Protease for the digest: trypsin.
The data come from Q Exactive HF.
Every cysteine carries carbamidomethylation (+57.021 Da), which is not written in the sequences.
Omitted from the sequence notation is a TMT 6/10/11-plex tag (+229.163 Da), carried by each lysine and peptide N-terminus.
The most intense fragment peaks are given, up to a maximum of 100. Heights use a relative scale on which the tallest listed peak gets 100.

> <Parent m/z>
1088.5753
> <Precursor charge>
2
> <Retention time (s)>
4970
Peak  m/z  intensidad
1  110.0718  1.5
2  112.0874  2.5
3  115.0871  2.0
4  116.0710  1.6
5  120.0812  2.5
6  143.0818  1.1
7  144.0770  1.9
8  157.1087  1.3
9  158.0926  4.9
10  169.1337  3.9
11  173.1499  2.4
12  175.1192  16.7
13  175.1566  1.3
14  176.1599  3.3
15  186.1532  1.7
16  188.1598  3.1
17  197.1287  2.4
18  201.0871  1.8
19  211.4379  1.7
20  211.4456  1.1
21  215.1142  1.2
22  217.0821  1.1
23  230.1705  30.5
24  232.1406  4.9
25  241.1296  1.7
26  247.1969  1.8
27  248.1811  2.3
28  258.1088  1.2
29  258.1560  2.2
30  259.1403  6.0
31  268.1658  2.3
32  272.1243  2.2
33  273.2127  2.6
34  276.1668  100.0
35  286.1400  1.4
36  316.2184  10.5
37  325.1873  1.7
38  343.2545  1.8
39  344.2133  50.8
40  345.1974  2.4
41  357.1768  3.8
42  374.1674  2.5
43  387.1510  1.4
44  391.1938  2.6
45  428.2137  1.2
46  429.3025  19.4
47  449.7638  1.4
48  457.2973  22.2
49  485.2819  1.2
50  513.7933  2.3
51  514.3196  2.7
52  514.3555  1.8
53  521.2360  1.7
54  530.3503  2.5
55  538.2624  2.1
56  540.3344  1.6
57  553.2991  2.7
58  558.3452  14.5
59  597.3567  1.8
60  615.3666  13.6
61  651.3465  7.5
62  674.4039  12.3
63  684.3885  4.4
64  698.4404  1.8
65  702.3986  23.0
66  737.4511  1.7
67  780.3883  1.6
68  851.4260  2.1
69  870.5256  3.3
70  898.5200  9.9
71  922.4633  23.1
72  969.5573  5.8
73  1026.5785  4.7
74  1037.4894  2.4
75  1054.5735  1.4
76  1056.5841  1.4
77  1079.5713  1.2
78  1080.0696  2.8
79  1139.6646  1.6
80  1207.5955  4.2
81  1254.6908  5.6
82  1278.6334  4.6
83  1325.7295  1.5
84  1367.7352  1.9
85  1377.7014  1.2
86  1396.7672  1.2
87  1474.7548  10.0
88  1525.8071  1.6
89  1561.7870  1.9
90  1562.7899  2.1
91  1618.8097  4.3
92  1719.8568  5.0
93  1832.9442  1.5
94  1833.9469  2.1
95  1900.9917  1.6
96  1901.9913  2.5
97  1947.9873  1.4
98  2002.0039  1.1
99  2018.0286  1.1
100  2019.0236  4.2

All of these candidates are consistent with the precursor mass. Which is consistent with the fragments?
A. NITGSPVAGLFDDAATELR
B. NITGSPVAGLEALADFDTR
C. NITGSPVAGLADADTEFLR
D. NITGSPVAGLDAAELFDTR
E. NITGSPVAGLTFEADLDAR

Chosen: D (NITGSPVAGLDAAELFDTR). Matched ions (b and y): 20 for A, 24 for B, 24 for C, 31 for D and 20 for E.

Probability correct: 0.99
Peak assignments: Imm-R-NH3 112.0874 | internal-AA-CO 115.0871 | Imm-F 120.0812 | internal-AA 143.0818 | y1-H2O 157.1087 | y1-NH3 158.0926 | internal-PV-CO 169.1337 | y1 175.1192 | internal-PV 197.1287 | internal-AE 201.0871 | internal-DT 217.0821 | cleaved tag 230.1705 | internal-DAA 258.1088 | y2-H2O 258.1560 | y2-NH3 259.1403 | internal-PVA 268.1658 | internal-AAE 272.1243 | y2 276.1668 | internal-GLD 286.1400 | a1 316.2184 | internal-PVAG 325.1873 | b1 344.2133 | internal-AGLD 357.1768 | y3-NH3 374.1674 | internal-DAAE 387.1510 | y3 391.1938 | a2 429.3025 | b2 457.2973 | y4-NH3 521.2360 | a3 530.3503 | y4 538.2624 | b3-H2O 540.3344 | internal-PVAGLD 553.2991 | b3 558.3452 | b4-H2O 597.3567 | b4 615.3666 | y5 651.3465 | a5 674.4039 | b5-H2O 684.3885 | b5 702.3986 | y6 780.3883 | y7 851.4260 | a7 870.5256 | b7 898.5200 | y8 922.4633 | b8 969.5573 | b9 1026.5785 | y9 1037.4894 | p-H2O++ 1079.5713 | p-NH3++ 1080.0696 | b10 1139.6646 | y11 1207.5955 | b11 1254.6908 | y12 1278.6334 | b12 1325.7295 | y13 1377.7014 | b13 1396.7672 | y14 1474.7548 | b14 1525.8071 | y15 1561.7870 | y15 isotope 1562.7899 | y16 1618.8097 | y17 1719.8568 | y18 1832.9442 | y18 isotope 1833.9469 | b17 1900.9917 | b17 isotope 1901.9913